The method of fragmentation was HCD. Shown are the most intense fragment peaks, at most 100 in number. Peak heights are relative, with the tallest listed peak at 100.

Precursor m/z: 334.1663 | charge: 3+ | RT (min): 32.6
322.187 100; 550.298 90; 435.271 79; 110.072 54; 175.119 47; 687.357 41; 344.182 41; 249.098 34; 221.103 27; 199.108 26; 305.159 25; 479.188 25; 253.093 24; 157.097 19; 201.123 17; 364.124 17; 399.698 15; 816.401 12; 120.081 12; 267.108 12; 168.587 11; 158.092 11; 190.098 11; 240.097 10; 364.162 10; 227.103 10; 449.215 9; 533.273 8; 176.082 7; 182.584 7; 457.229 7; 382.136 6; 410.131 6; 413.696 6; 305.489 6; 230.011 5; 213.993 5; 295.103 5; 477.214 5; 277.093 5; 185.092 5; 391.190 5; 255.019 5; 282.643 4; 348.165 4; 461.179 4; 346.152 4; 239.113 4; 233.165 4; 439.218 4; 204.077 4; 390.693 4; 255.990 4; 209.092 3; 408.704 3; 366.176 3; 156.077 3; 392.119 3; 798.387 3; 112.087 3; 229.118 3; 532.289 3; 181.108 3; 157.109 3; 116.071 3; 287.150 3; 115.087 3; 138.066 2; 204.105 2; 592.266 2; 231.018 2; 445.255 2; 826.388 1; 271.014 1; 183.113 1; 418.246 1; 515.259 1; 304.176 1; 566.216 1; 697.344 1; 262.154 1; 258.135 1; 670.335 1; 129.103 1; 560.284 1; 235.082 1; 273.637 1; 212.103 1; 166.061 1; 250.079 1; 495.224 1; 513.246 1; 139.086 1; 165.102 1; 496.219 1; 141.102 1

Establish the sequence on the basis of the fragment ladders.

Precursor neutral mass is 999.477 Da (m/z 334.1663, charge state 3+).

Stepping through the y ions from the C-terminus, beginning from water plus a proton (19.018):
y1 175.119: +156.101 = R
y2 322.187: +147.068 = F
y3 435.271: +113.084 = L/I
y4 550.298: +115.027 = D
y5 687.357: +137.059 = H
y6 816.401: +129.044 = E
MH+ minus the last y ion: 184.08 = a gap, perhaps P + S

b series, read from the N-terminus, beginning at a proton (1.007):
b2 185.092: +184.085 = a gap, perhaps P + S
b? 566.216: +381.124 = an unresolved gap
Step from the final b ion to the whole peptide (MH+ - H2O): 416.26 = an unresolved gap

Sequence with mass gaps: [gap 184.085]EHDLFR. Any L could be I.

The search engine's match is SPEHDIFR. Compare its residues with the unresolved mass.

184.085 Da is SP, whose residues add up to 184.085.
The peptide's calculated mass is 999.477 Da.

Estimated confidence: 99%
Interpreted peaks: 175.119 [y1], 322.187 [y2], 435.271 [y3], 550.298 [y4], 687.357 [y5], 344.182 [y5++], 816.401 [y6], 408.704 [y6++], 457.229 [y7++], 185.092 [b2], 566.216 [b5], 157.109 [y1-H2O], 158.092 [y1-NH3], 304.176 [y2-H2O], 305.159 [y2-NH3], 418.246 [y3-NH3], 532.289 [y4-H2O], 533.273 [y4-NH3], 670.335 [y5-NH3], 798.387 [y6-H2O], 399.698 [y6-H2O++], 157.097 [a2], 199.108 [internal PE-CO], 201.123 [internal DI-CO], 209.092 [internal PE-H2O], 227.103 [internal PE], 229.118 [internal DI], 239.113 [internal EH-CO], 249.098 [internal EH-H2O], 253.093 [internal HD], 267.108 [internal EH], 346.152 [internal PEH-H2O], 364.124 [internal EHD-H2O], 364.162 [internal PEH], 366.176 [internal HDI], 382.136 [internal EHD], 479.188 [internal PEHD], 513.246 [internal HDIF], 110.072 [immonium H], 112.087 [immonium R-NH3], 120.081 [immonium F]